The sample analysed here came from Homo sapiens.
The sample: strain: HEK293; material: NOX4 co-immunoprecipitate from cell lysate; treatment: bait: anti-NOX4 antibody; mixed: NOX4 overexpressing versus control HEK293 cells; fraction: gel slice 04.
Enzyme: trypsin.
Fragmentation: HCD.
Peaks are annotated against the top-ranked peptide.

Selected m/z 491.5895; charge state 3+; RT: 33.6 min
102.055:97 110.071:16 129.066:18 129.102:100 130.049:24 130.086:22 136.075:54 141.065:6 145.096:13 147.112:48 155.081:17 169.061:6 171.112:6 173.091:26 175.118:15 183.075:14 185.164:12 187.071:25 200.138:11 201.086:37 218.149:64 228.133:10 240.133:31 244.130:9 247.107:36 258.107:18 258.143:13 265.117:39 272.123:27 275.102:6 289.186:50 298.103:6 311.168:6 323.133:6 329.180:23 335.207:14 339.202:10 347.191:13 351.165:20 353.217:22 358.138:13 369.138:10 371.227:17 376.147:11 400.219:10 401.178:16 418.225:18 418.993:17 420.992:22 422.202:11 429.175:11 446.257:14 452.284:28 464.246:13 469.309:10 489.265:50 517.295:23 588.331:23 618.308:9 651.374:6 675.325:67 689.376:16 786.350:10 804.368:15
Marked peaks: 147.112 is y1 | 218.149 is y2 | 289.186 is y3 | 145.096 is y3++ | 418.225 is y4 | 489.265 is y5 | 618.308 is y6 | 675.325 is y7 | 804.368 is y8 | 258.143 is b2 | 371.227 is b3 | 129.102 is y1-H2O | 130.086 is y1-NH3 | 200.138 is y2-H2O | 400.219 is y4-H2O | 240.133 is b2-H2O | 353.217 is b3-H2O | 452.284 is b4-H2O | 651.374 is b6-H2O | 102.055 is a1 | 169.061 is EG-H2O internal | 173.091 is AE-CO internal | 183.075 is AE-H2O internal | 187.071 is EG internal | 201.086 is AE internal | 228.133 is VQ internal | 258.107 is AEG internal | 272.123 is AEA internal | 469.309 is KIVQ internal
Top candidate: Q[Deamidated]KIVQAEGEAEAAK 0.95
Modified residues: deamidation on Q1; Cleavages seen: 10 of 13; Protein match: Prohibitin-2 (PHB2, Q99623); Location: 223-236; Protein's organism: Homo sapiens